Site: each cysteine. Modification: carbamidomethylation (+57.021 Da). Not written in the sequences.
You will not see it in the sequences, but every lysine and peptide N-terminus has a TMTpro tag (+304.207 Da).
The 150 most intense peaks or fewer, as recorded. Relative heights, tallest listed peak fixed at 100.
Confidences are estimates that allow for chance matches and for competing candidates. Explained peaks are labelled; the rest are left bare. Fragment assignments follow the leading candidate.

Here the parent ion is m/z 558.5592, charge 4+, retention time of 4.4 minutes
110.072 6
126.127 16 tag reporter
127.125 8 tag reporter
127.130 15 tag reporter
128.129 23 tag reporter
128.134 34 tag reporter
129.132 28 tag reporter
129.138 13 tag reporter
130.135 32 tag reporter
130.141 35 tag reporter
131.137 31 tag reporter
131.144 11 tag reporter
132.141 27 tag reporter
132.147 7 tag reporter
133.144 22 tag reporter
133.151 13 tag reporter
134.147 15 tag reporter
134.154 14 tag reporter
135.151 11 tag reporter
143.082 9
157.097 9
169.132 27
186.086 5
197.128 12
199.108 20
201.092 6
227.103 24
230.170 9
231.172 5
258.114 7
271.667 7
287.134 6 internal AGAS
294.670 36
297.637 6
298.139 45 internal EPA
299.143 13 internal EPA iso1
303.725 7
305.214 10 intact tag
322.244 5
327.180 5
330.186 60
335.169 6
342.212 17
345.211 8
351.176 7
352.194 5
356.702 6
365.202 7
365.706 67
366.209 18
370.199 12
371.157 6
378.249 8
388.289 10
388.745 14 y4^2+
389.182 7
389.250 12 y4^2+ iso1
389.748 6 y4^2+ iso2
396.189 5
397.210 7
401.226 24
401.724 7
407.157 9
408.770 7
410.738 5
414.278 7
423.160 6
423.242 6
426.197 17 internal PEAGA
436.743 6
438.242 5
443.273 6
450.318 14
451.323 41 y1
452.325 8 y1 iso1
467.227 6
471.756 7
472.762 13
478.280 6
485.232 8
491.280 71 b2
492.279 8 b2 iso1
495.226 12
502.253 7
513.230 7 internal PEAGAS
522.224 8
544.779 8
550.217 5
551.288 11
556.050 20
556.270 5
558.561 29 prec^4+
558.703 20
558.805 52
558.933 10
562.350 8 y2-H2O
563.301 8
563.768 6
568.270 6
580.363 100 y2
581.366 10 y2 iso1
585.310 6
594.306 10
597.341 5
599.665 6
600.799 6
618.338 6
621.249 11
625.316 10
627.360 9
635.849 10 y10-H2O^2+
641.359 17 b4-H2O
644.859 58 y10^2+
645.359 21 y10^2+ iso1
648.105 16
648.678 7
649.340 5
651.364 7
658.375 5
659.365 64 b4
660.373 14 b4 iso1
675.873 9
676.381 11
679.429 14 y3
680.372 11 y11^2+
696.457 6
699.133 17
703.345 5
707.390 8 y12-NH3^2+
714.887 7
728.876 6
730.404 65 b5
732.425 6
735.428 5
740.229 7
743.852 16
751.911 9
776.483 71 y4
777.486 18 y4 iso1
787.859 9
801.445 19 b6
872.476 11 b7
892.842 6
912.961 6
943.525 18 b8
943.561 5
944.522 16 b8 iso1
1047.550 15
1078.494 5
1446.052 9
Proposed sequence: GEPAAAAAPEAGASPVEK, almost certain, 99%
Monoisotopic mass: 2230.2091 Da | Precursor error: -0.6 ppm | Intensity explained: 53% | Protein: Myristoylated alanine-rich C-kinase substrate (MARCKS, P29966) | Residues: 88-105 | Stretches of unproven order: G1-E2, P3-A4, P9-S14

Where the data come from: organism=Homo sapiens. Recorded for this sample: run type: fraction series; material: spinal cord tissue; extract: high-pH reversed-phase peptide fraction; fraction: 60. The enzyme used for digestion was trypsin. Precursors were fragmented using HCD; instrument: Orbitrap Astral.